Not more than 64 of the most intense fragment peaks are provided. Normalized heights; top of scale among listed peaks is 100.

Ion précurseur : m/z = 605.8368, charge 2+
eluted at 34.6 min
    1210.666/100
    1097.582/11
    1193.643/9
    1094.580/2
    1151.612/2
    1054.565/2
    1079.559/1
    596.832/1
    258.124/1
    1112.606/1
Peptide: RPNERQVAQL
Estimated probability: 60%
Matched peaks:
1054.565 y9
1079.559 b9
596.832 parent-H2O++
1210.666 parent

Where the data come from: The sample was obtained from Homo sapiens. Experimental condition: material: lung tumor tissue; clinical group: non-small cell lung carcinoma; extract: MHC class I immunoprecipitation (W6/32), eluted peptides. The peptides under study were measured in the absence of a protease digestion step. Instrument | orbitrap.